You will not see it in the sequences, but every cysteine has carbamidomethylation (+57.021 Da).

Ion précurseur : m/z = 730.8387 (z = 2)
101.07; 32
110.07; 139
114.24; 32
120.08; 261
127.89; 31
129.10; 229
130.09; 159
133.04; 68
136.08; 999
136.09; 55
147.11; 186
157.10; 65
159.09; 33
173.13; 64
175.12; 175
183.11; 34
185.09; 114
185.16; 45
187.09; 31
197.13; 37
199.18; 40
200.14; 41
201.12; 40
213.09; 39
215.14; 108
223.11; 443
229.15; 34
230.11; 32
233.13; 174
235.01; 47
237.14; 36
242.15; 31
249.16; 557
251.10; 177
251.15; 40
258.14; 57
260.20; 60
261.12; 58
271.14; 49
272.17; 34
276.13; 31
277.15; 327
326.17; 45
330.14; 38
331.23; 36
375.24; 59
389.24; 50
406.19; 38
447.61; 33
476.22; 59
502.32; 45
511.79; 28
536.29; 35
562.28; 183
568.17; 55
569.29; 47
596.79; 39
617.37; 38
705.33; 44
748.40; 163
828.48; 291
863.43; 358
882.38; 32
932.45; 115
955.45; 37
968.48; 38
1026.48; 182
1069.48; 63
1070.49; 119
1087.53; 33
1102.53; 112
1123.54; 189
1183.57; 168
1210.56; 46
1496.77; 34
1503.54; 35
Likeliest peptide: SYSPYDMLESIR [99%]
Elemental formula: C64H97N15O22S
Error: -1.7 ppm
Cleavages seen: 7 of 11
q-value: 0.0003
Fragment matches: 136.08 (immonium Y); 175.12 (y1); 223.11 (a2); 251.10 (b2); 375.24 (y3); 562.28 (y9++); 596.79 (y10-H2O++); 617.37 (y5); 748.40 (y6); 863.43 (y7); 1123.54 (y9)
Likely also present: IYIDCYEIIEK/2 at m/z 729.86, with 147.11 (y1); 277.15 (b2); 389.24 (y3); 502.32 (y4); 1069.48 (y8); 1070.49 (b8); 1183.57 (b9)

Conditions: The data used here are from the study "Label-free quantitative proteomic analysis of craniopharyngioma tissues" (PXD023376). Sample from Homo sapiens. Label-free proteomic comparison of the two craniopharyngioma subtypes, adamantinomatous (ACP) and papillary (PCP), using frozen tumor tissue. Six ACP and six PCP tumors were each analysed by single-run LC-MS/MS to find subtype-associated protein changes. Frozen tumor tissue digested with trypsin; label-free nanoLC-MS/MS on Ultimate 3000 RSLC with EASY-Spray C18 50 cm column coupled to Q Exactive Plus, data-dependent top-15 HCD acquisition. Conditions of this sample: material: tumor tissue; clinical group: adamantinomatous craniopharyngioma. Digestion was done with trypsin. Measured on Q Exactive Plus (HCD).